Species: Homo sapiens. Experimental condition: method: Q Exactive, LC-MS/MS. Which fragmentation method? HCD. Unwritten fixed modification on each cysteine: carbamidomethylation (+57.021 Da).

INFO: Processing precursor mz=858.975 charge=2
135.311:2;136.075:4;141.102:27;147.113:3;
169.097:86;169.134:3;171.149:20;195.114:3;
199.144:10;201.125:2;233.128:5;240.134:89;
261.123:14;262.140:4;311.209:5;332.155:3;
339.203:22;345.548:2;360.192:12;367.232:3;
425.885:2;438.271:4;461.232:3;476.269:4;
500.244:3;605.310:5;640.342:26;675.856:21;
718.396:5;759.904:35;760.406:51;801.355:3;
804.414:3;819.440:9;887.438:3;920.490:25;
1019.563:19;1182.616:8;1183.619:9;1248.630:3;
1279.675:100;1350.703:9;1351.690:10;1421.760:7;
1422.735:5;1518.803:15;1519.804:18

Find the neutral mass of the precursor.
The value is 1715.935 Da, the product of (m/z − 1.00728) and 2.

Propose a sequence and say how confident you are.
VVPAAPYVTTLETLDK (0.99)

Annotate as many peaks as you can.
immonium Y 136.075 | internal PA-CO 141.102 | y1 147.113 | internal PA 169.097 | a2 171.149 | b2 199.144 | internal PY-CO 233.128 | internal PAA 240.134 | internal PY 261.123 | y2 262.140 | internal VPAA 339.203 | internal PYV 360.192 | b4 367.232 | b5 438.271 | y4 476.269 | y5 605.310 | y11²⁺ 640.342 | y12²⁺ 675.856 | y6 718.396 | y14²⁺ 759.904 | y14²⁺ M+1 760.406 | y7 819.440 | y8 920.490 | y9 1019.563 | y10 1182.616 | y10 M+1 1183.619 | y11 1279.675 | y12 1350.703 | y13 1421.760 | y14 1518.803 | y14 M+1 1519.804

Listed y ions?
y1, y2, y4, y5, y6, y7, y8, y9, y10, y11, y12, y13 and y14.